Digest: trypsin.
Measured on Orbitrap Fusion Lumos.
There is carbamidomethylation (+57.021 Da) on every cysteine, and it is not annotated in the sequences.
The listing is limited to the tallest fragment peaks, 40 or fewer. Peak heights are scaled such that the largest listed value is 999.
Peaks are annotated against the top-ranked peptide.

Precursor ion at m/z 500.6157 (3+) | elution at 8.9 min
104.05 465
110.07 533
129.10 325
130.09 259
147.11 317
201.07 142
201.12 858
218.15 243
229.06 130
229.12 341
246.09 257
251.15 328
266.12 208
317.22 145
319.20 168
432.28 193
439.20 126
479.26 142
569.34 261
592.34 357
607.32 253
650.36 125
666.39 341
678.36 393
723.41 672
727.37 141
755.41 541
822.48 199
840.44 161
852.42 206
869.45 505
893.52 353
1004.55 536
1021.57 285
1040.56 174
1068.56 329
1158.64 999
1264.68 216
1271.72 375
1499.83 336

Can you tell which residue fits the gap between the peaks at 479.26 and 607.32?
The distance between the peaks is 128.06, which fits the residue mass of glutamine (Q), 128.06.

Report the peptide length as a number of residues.
14 amino acid residues.

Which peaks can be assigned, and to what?
147.11 is y1 +K; 218.15 is y2 +A; 319.20 is y3 +T; 432.28 is y4 +L; 569.34 is y5 +H; 666.39 is y6 +P; 723.41 is y7 +G; 822.48 is y8 +V; 893.52 is y9 +A; 1021.57 is y10 +Q; 1158.64 is y11 +H; 1271.72 is y12 +L; 229.12 is b2 +DL; 479.26 is b4 +LH; 607.32 is b5 +Q; 678.36 is b6 +A; 1068.56 is b10; 129.10 is y1-H2O; 130.09 is y1-NH3; 1004.55 is y10-NH3; 1264.68 is b12-H2O; 201.12 is a2; 650.36 is a6; 1040.56 is a10; 1499.83 is precursor; 251.15 is int(LH); 266.12 is int(HQ); 110.07 is H immonium

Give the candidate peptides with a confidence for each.
DLLHQAVGPHLTAK, probability 0.99

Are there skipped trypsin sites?
No, none.

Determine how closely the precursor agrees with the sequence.
The calculated m/z is 500.6158, so the error is -0.2 ppm.

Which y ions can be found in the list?
y1, y2, y3, y4, y5, y6, y7, y8, y9, y10, y11 and y12.

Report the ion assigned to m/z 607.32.
The ion at m/z 607.32 is b5, corresponding to the first 5 residues (DLLHQ), charge 1+.